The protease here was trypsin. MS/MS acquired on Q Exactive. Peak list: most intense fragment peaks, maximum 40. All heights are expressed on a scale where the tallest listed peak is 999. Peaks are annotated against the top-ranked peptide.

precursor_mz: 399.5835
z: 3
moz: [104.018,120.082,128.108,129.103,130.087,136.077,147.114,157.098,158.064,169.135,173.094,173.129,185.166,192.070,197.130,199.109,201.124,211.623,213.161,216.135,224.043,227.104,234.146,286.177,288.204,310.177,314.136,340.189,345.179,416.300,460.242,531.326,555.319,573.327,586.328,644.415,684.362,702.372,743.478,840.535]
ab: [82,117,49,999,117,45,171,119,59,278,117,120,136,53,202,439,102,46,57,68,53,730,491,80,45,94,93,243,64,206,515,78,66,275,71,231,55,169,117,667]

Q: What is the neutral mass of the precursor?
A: Applying (m/z − 1.00728) × 3 yields 1195.729 Da.

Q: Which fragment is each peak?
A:
* 147.114 = y1
* 416.300 = y3
* 531.326 = y4
* 644.415 = y5
* 743.478 = y6
* 840.535 = y7
* 157.098 = b2
* 130.087 = y1-NH3
* 129.103 = a2

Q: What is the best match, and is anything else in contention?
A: GVVTPVIDLRK (very strong, 99%)

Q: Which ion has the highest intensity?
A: It is a2 at m/z 129.103: the first 2 residues (GV), charge 1+, minus CO.

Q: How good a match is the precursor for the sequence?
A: That is an error of -0.2 ppm, since the calculated m/z is 399.5836.

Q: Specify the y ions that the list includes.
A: y1, y3, y4, y5, y6 and y7.

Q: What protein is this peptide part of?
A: Chemotaxis protein CheW (cheW, P39802), residues 55 to 65.